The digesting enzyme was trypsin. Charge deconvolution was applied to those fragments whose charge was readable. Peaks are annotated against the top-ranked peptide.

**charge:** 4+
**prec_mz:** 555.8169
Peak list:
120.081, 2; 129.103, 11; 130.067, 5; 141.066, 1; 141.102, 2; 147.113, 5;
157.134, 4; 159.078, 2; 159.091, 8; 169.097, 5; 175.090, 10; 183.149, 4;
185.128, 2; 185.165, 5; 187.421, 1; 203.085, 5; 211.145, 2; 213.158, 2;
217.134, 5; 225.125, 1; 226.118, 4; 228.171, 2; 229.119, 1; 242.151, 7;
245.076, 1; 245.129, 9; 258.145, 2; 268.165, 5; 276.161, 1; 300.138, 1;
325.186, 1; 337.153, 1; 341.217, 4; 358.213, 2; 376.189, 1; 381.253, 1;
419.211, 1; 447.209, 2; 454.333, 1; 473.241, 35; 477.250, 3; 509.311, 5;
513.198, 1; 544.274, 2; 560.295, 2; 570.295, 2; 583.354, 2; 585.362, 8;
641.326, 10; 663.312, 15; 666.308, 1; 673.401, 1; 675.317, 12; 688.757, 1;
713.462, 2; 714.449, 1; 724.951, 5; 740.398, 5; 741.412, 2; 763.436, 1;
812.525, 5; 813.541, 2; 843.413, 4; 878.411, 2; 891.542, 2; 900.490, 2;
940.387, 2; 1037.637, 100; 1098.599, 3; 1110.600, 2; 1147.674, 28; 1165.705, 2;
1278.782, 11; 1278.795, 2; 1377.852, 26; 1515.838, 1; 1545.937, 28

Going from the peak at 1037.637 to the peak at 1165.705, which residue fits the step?
Observed 128.068, residue mass 128.059, matched to glutamine (Q).

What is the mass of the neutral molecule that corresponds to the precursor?
By the relation M = (m/z − 1.00728) × 4, M is 2219.238 Da.

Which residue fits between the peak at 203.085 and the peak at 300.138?
The residue matching the gap of 97.053 is proline (P), residue mass 97.053.

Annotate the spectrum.
- y1 +K, 147.113
- y2 +E, 276.161
- y5 +PVL, 585.362
- y6 +K, 713.462
- y7 +V, 812.525
- y9 +PQ, 1037.637
- y10 +Q, 1165.705
- y10 2+, 583.354
- y11 +I, 1278.782
- y12 +V, 1377.852
- y13 2+ +A, 724.951
- y14 +P, 1545.937
- y18 3+, 673.401
- b2 +MA, 203.085
- b3 +P, 300.138
- b4 +F, 447.209
- b5 +L, 560.295
- b6 +D, 675.317
- b8 +PA, 843.413
- y1-H2O, 129.103
- y2-H2O, 258.145
- y2-NH3 2+, 130.067
- y10-H2O, 1147.674
- a2, 175.090
- a4, 419.211
- internal-AP-CO, 141.102
- internal-AP, 169.097
- internal-VI-CO, 185.165
- internal-VI, 213.158
- internal-PF-CO, 217.134
- internal-QP, 226.118
- internal-VK, 228.171
- internal-LD, 229.119
- internal-IQ, 242.151
- internal-PF, 245.129
- internal-PAV, 268.165
- internal-PQV, 325.186
- internal-VIQ, 341.217
- internal-PFL, 358.213
- internal-FLD, 376.189
- internal-PAVI, 381.253
- internal-PFLD, 473.241
- internal-PAVIQ, 509.311
- internal-PFLDP, 570.295
- immonium F, 120.081

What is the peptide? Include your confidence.
MAPFLDPAVIQPQVKPVLEK
Confidence: confident

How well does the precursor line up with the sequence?
Since the calculated m/z is 555.8170, the error works out to -0.1 ppm.

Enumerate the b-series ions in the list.
b2, b3, b4, b5, b6 and b8.

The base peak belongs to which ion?
The m/z 1037.637 peak is y9, meaning the last 9 residues (PQVKPVLEK), charge 1+.